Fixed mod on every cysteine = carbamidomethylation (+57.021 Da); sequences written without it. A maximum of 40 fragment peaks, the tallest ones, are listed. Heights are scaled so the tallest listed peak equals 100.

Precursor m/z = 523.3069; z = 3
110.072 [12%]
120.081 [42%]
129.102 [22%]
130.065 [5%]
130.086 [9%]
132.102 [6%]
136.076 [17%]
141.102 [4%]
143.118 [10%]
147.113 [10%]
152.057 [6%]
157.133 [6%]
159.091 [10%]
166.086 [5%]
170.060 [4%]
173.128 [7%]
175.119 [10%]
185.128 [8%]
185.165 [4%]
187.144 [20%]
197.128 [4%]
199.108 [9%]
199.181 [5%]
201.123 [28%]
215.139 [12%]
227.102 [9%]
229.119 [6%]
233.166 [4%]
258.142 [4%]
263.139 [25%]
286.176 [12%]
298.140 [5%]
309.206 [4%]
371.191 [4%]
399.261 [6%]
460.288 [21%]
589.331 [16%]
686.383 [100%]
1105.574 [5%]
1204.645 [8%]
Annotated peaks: {"175.119": "y1", "460.288": "y4", "589.331": "y5", "686.383": "y6", "215.139": "b2", "286.176": "b3", "399.261": "b4", "197.128": "b2-H2O", "187.144": "a2", "157.133": "int. IA-CO", "185.128": "int. IA", "199.108": "int. PE-CO", "227.102": "int. PE", "298.140": "int. PEA", "371.191": "int. IAEG"}
Suggested sequence: TIAIIAEGIPEALTR, probability 0.99
Theoretical neutral mass: 1566.8981 Da; Intensity explained: 48%; Bond coverage: 7 of 14; Taxon: Mus musculus; Residues whose order the peaks leave open: T1-I2, I5-I9, A12-T14

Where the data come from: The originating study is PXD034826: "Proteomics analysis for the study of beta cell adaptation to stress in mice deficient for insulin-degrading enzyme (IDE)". Sampled organism(s): Mus musculus. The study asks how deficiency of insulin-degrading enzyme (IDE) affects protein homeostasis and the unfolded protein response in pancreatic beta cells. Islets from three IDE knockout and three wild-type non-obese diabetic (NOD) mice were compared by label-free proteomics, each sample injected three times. Conditions of this sample: strain: NOD; material: pancreatic islets. Proteolytic enzyme: trypsin. Instrument | timsTOF. The software merged each recognised isotope cluster into one peak at charge 1.